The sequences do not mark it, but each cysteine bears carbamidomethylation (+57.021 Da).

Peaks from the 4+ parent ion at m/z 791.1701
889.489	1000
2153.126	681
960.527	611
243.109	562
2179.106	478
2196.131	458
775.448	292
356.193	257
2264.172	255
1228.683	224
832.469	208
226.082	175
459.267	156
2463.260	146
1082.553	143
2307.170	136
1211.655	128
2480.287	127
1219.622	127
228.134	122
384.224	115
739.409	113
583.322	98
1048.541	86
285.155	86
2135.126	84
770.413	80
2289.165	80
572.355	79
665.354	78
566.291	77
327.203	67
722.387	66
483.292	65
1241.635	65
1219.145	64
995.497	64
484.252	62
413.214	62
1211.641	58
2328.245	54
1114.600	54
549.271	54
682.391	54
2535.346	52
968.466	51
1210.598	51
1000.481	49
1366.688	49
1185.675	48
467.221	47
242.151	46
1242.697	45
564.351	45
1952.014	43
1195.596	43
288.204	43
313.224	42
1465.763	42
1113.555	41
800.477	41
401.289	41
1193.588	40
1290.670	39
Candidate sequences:
1. NQIGAVVGVQPFGGHGLSGTGPK(carb)AGGPNYLLR, probability 0.85
PTMs: carbamylation on K23
Chemical formula: C140H221N43O41
Monoisotopic mass: 3160.6530 Da
Precursor mass error: -0.5 ppm
Intensity explained: 68%
Bond coverage: 18 of 31
Precursor neutral mass: 3160.651 Da
Order not fixed by the main ion series: N1-Q2, V9-Q10, P11-F12, G13-S18, G19-G21, P22-K23, P27-N28, L31-R32
Peak annotations:
226.082 → b2-NH3
228.134 → internal VQ
242.151 → internal QI
243.109 → b2
285.155 → internal GVQ
288.204 → y2
327.203 → internal GAVV
356.193 → b3
384.224 → internal VGVQ
401.289 → y3
413.214 → b4
467.221 → b5-NH3
484.252 → b5
564.351 → y4
566.291 → b6-NH3
583.322 → b6
682.391 → b7
722.387 → y14++
739.409 → b8
775.448 → y6
832.469 → y7
889.489 → y8
960.527 → y9
1114.600 → y10-NH3
1211.655 → y11-NH3
1228.683 → y11
1290.670 → b28-H2O++
1952.014 → y20
2179.106 → y22-NH3
2196.131 → y22
2307.170 → y23-NH3
2463.260 → y25-NH3
2480.287 → y25

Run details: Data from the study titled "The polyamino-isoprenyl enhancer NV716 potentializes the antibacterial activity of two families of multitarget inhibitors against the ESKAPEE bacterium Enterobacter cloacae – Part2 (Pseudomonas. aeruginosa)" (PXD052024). Species sampled: Pseudomonas aeruginosa BWHPSA046. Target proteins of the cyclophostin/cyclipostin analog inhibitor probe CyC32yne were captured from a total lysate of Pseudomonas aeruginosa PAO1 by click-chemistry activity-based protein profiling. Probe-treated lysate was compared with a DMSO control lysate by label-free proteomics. Conditions of this sample: strain: PAO1; material: total cell lysate; extract: streptavidin enrichment of desthiobiotin-clicked proteins. Digestion of the proteins employed trypsin. Instrument for these spectra: Q Exactive Plus. Charge deconvolution was applied to those fragments whose charge was readable.